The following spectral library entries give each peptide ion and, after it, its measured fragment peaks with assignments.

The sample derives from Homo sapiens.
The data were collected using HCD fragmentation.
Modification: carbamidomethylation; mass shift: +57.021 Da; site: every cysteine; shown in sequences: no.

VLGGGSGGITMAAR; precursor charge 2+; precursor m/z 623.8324
```text
101.072 : 1
110.072 : 4
113.108 : 2
114.111 : 4
115.087 : 1 [internal AA-CO]
120.081 : 6
121.122 : 2
129.066 : 1
129.103 : 9
130.086 : 2
131.118 : 1
136.076 : 31
143.082 : 1 [internal AA]
143.118 : 4 [internal LG-CO]
147.113 : 2
158.102 : 1
169.134 : 2
171.113 : 1 [internal LG]
175.119 : 9 [y1]
185.165 : 61 [a2]
195.292 : 1
197.129 : 1 [internal IT-H2O]
200.139 : 1
201.183 : 2
207.113 : 22
213.160 : 20 [b2]
214.082 : 1
214.119 : 1
215.139 : 1 [internal IT]
219.193 : 1
221.268 : 1
225.043 : 2
233.129 : 1
235.108 : 5
235.144 : 5
239.095 : 4
240.134 : 2
241.093 : 1
242.150 : 1
246.156 : 1 [y2]
259.104 : 1 [internal GGGS]
261.161 : 1
263.139 : 5
270.181 : 4 [b3]
282.182 : 1
285.156 : 1 [internal LGGG]
288.203 : 2
295.103 : 2
305.038 : 2
317.193 : 5 [y3]
321.177 : 3
323.172 : 1
355.137 : 1
401.217 : 2
407.384 : 1
411.197 : 1
448.233 : 4 [y4]
451.729 : 1 [y10-H2O++]
452.217 : 5 [y10-NH3++]
453.247 : 1 [b6-H2O]
468.218 : 2
515.240 : 2
537.794 : 1
549.281 : 18 [y5]
558.938 : 1
571.315 : 6
574.299 : 5 [y13++]
579.795 : 1
588.891 : 2
606.357 : 1
614.324 : 1
615.047 : 1
620.288 : 1
621.285 : 2
662.364 : 5 [y6]
666.314 : 3
714.627 : 2
719.385 : 10 [y7]
769.362 : 1
776.408 : 20 [y8]
826.855 : 1
829.376 : 6
863.437 : 12 [y9]
900.412 : 1
920.464 : 10 [y10]
957.431 : 2
977.483 : 17 [y11]
982.469 : 2
983.473 : 4
1014.457 : 19
1016.492 : 2 [y12-H2O]
1034.504 : 100 [y12]
1147.587 : 5 [y13]
1190.914 : 1
```
P(correct): 99%

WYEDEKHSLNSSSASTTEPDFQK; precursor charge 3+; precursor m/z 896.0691
```text
110.072 : 7 [imm H]
120.081 : 13 [imm F]
129.103 : 16 [y1-H2O]
130.066 : 9
130.087 : 7 [y1-NH3]
132.081 : 10
136.076 : 21 [imm Y]
138.055 : 5
147.113 : 12 [y1]
159.092 : 58 [imm W]
170.060 : 10
173.128 : 5 [internal SL-CO]
175.119 : 8
181.097 : 5
201.124 : 6 [internal SL]
213.087 : 7 [internal PD]
228.134 : 5 [internal LN]
243.134 : 9
248.088 : 12
250.123 : 9
257.161 : 5 [y2-H2O]
258.145 : 11 [y2-NH3]
259.093 : 10
275.103 : 5
275.172 : 9 [y2]
277.134 : 7
292.129 : 28
301.103 : 5
305.129 : 27
322.155 : 67 [a2]
333.123 : 8
341.193 : 10
350.151 : 20 [b2]
356.218 : 6
360.156 : 7 [internal PDF]
371.193 : 8
379.209 : 5
421.172 : 37
422.175 : 38
422.240 : 25 [y3]
430.146 : 22
479.193 : 5 [b3]
481.240 : 6
485.280 : 5
488.215 : 11 [internal PDFQ]
506.262 : 5
507.266 : 9
518.232 : 6 [y9-NH3++]
534.257 : 36
535.260 : 62
543.231 : 12
580.311 : 11
586.261 : 5 [b9-NH3++]
604.302 : 5
616.309 : 5 [y5-H2O]
619.346 : 5
620.348 : 13
621.263 : 5
629.849 : 11
634.320 : 100 [y5]
643.276 : 8 [b10-NH3++]
647.343 : 7
648.345 : 29
651.794 : 5 [b10++]
693.357 : 5
721.310 : 5
745.354 : 11 [y6-H2O]
755.817 : 5
763.364 : 15 [y6]
764.827 : 9
765.318 : 7
773.334 : 5 [b13-H2O++]
773.834 : 6 [b13-NH3++]
800.840 : 6
809.350 : 7 [b14-NH3++]
817.860 : 8 [b14++]
844.361 : 5
845.422 : 6
861.374 : 6 [b15++]
864.412 : 34 [y7]
875.447 : 18
878.394 : 16
884.395 : 5
890.391 : 8 [p-NH3+++]
965.459 : 23 [y8]
970.405 : 8 [b7-H2O]
1018.443 : 5
1052.490 : 51 [y9]
1087.613 : 8
1123.529 : 21 [y10]
1160.017 : 9 [y21-H2O++]
1169.030 : 15 [y21++]
1208.550 : 7
1210.561 : 21 [y11]
1250.560 : 5 [y22++]
1285.562 : 5 [b10-NH3]
1297.587 : 12 [y12]
1384.631 : 7 [y13]
1433.670 : 9
1498.667 : 8 [y14]
```
P(correct): 99%